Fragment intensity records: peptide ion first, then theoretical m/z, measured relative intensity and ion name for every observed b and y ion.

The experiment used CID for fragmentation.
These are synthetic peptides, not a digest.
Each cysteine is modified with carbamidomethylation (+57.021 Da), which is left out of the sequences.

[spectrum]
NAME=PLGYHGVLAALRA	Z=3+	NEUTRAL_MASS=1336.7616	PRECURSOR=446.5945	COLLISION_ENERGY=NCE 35
mass  norm. int.  Annotation
211.14  12  b2
246.16  3  y2
251.16  2  y5++
268.17  2  b3
284.65  26  b5++
307.70  10  y6++
313.16  46  b6++
357.24  4  y7++
359.24  17  y3
362.69  80  b7++
385.75  2  y8++
419.23  44  b8++
430.28  59  y4
431.23  24  b4
454.75  18  b9++
490.27  8  b10++
501.31  100  y5
535.81  1  y10++
546.81  5  b11++
564.32  91  y11++
568.29  19  b5
614.40  96  y6
620.86  48  y12++
624.86  6  b12++
625.31  22  b6
713.47  8  y7
724.38  19  b7
770.49  20  y8
837.46  3  b8
908.50  1  b9

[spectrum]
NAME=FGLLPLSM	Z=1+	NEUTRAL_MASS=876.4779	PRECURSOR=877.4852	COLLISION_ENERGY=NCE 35
mass  norm. int.  Annotation
318.18  3  b3
431.27  4  b4
447.23  100  y4
528.32  7  b5
560.31  8  y5
641.40  23  b6
673.40  1  y6
728.43  26  b7
730.42  2  y7

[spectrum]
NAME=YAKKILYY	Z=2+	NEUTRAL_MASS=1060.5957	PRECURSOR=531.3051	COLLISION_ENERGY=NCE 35
mass  norm. int.  Annotation
182.08  24  y1
235.11  29  b2
345.14  70  y2
350.21  4  y5++
359.24  3  b6++
363.20  5  b3
414.25  40  y6++
440.77  91  b7++
449.77  74  y7++
458.23  4  y3
491.30  10  b4
571.31  2  y4
604.38  24  b5
699.41  43  y5
717.47  100  b6
827.50  63  y6
880.53  43  b7
898.54  16  y7

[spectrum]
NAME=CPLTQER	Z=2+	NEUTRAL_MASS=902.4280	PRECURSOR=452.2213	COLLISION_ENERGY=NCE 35
mass  norm. int.  Annotation
175.12  27  y1
258.09  19  b2
304.16  25  y2
323.68  11  y5++
371.17  60  b3
372.21  50  y6++
432.22  69  y3
472.22  11  b4
533.27  100  y4
600.28  6  b5
646.35  70  y5
729.32  20  b6
743.40  13  y6

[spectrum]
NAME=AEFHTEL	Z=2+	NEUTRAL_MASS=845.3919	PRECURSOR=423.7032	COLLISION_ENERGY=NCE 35
mass  norm. int.  Annotation
132.10  17  y1
201.09  42  b2
243.11  4  b4++
261.14  2  y2
293.63  43  b5++
348.16  2  b3
358.16  20  b6++
362.19  4  y3
388.18  3  y6++
485.21  5  b4
499.25  5  y4
586.26  5  b5
646.32  100  y5
715.30  76  b6
775.36  5  y6

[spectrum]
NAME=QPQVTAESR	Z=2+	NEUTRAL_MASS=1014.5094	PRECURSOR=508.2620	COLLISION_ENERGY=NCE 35
mass  norm. int.  Annotation
175.12  3  y1
262.15  29  y2
391.19  25  y3
395.71  18  y7++
444.23  3  y8++
462.23  46  y4
563.28  100  y5
662.35  15  y6
754.37  3  b7
790.41  3  y7

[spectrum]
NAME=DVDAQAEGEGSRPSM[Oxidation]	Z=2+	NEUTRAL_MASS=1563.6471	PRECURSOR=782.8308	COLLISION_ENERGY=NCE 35
mass  norm. int.  Annotation
253.09  3  y2
330.13  6  b3
350.14  59  y3
401.17  7  b4
506.24  25  y4
529.23  8  b5
582.75  4  y11++
593.27  10  y5
600.26  15  b6
608.27  2  b12++
618.27  8  y12++
650.29  40  y6
675.78  11  y13++
700.31  7  b14++
725.32  6  y14++
729.30  22  b7
836.36  39  y8
915.37  23  b9
965.40  22  y9
972.39  7  b10
1036.44  28  y10
1059.42  16  b11
1164.49  7  y11
1215.52  100  b12
1235.53  2  y12
1350.56  1  y13
1399.61  4  b14

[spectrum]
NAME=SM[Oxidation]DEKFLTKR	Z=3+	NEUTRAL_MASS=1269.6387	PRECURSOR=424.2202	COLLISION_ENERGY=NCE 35
mass  norm. int.  Annotation
175.12  8  y1
202.63  3  y3++
235.07  8  b2
259.18  5  y4++
303.21  7  y2
332.71  11  y5++
350.10  7  b3
377.66  2  b6++
396.76  51  y6++
404.26  43  y3
461.28  20  y7++
479.14  7  b4
517.35  16  y4
518.79  100  y8++
548.77  2  b9++
592.31  8  y9++
607.24  3  b5
664.41  10  y5
754.31  7  b6

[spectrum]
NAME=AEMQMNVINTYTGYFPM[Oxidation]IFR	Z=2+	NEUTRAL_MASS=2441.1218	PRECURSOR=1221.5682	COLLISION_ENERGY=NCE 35
mass  norm. int.  Annotation
435.27  3  y3
460.19  2  b4
591.23  4  b5
679.36  100  y5
705.27  3  b6
706.34  2  y11++
763.36  17  y12++
804.34  22  b7
826.43  97  y6
917.42  23  b8
989.49  18  y7
991.98  3  y16++
1031.46  9  b9
1046.51  53  y8
1132.51  17  b10
1147.56  55  y9
1295.58  9  b11
1310.62  40  y10
1396.62  10  b12
1411.67  27  y11
1453.65  4  b13
1525.71  71  y12
1616.71  31  b14
1638.80  47  y13
1737.87  8  y14
1763.78  30  b15
1851.91  9  y15
1982.95  3  y16

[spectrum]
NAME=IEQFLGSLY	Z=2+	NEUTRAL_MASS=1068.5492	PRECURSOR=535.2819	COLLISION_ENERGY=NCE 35
mass  norm. int.  Annotation
182.08  19  y1
243.13  3  b2
295.17  11  y2
371.19  10  b3
382.20  16  y3
439.22  84  y4
518.26  26  b4
552.30  21  y5
631.34  100  b5
688.37  22  b6
699.37  11  y6
775.40  8  b7
827.43  1  y7
888.48  33  b8

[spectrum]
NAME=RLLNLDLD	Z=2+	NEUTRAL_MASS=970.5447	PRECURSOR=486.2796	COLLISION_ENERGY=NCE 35
mass  norm. int.  Annotation
247.13  18  y2
270.19  2  b2
305.71  2  b5++
362.16  8  y3
363.22  14  b6++
383.28  7  b3
419.76  100  b7++
475.24  5  y4
497.32  10  b4
589.28  4  y5
610.40  19  b5
702.37  1  y6
725.43  69  b6
838.51  39  b7

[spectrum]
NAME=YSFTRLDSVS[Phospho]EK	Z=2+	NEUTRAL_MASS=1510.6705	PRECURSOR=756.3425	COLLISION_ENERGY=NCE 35
mass  norm. int.  Annotation
276.16  11  y2
384.71  2  b6++
398.17  3  b3
442.22  2  b7++
443.15  23  y3
499.22  3  b4
535.27  4  b9++
542.22  5  y4
557.76  3  y9++
629.25  43  y5
631.29  14  y10++
655.32  14  b5
674.81  18  y11++
683.29  7  b11++
744.28  12  y6
768.40  13  b6
857.37  8  y7
883.43  100  b7
970.46  10  b8
1013.47  3  y8
1069.53  40  b9
1236.53  3  b10
1365.57  7  b11

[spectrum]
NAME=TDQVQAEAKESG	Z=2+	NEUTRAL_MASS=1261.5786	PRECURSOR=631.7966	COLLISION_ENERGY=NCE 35
mass  norm. int.  Annotation
217.08  9  b2
292.11  4  y3
345.14  35  b3
346.17  3  y7++
410.20  4  y8++
420.21  48  y4
444.21  40  b4
459.73  3  y9++
486.24  3  b9++
491.25  44  y5
523.76  32  y10++
550.76  94  b10++
572.27  29  b5
581.27  16  y11++
594.28  100  b11++
620.29  46  y6
643.30  10  b6
691.33  50  y7
772.35  28  b7
819.38  58  y8
843.38  50  b8
918.45  28  y9
971.48  36  b9
1046.51  4  y10
1100.52  61  b10

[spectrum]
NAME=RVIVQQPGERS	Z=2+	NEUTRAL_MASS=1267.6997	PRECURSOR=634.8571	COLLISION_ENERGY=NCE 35
mass  norm. int.  Annotation
256.18  4  b2
262.15  18  y2
369.26  7  b3
391.19  3  y3
439.76  7  b8++
448.22  2  y4
450.73  1  y8++
468.33  17  b4
545.27  31  y5
556.81  7  y10++
582.34  100  b10++
596.39  35  b5
673.33  6  y6
724.45  86  b6
801.38  5  y7
878.52  4  b8
900.45  9  y8
1007.56  39  b9
1013.54  18  y9
1112.61  14  y10